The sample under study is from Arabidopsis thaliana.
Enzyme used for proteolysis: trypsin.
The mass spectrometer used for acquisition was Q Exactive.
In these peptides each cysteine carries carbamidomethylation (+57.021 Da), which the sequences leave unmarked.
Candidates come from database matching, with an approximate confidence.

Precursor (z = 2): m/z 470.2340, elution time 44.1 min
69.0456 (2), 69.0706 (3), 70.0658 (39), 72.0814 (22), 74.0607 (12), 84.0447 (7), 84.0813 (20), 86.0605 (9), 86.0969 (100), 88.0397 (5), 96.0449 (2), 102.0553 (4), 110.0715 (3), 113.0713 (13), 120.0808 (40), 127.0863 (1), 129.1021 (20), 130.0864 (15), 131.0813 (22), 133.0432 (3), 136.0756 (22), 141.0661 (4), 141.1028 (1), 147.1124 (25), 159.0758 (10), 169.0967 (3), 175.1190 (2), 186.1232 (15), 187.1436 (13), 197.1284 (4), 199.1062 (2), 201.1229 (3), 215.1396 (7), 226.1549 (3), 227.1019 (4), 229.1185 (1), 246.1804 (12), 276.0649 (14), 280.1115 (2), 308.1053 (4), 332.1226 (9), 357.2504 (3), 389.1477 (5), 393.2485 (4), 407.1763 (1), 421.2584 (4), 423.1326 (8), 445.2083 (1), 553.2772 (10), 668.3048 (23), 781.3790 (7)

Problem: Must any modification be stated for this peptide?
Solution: No, nothing to report.

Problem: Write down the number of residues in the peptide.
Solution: It contains 8 residues.

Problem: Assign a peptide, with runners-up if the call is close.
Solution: GTIDCFVK, 99%

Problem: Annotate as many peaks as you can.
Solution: 147.11 y1 | 246.18 y2 | 393.25 y3 | 553.28 y4 | 668.30 y5 | 159.08 b2 | 129.10 y1-H2O | 130.09 y1-NH3 | 141.07 b2-H2O | 131.08 a2 | 187.14 int(TI-CO) | 197.13 int(TI-H2O) | 201.12 int(ID-CO) | 215.14 int(TI) | 229.12 int(ID) | 276.06 int(DC) | 280.11 int(CF-CO) | 308.11 int(CF) | 389.15 int(IDC) | 407.18 int(CFV) | 423.13 int(DCF) | 72.08 imm(V) | 74.06 imm(T) | 84.08 imm(K-NH3) | 86.10 imm(L/I) | 88.04 imm(D) | 120.08 imm(F) | 133.04 imm(C(cam))

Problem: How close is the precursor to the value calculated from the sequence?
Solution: +0.3 ppm, based on a calculated m/z of 470.2339.

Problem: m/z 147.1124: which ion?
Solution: Peak at m/z 147.1124, assigned y1: the last residue (K), charge 1+.

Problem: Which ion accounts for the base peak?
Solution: The ion imm(L/I) accounts for m/z 86.0969: the immonium ion of leucine or isoleucine.

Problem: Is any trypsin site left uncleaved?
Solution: Count: 0.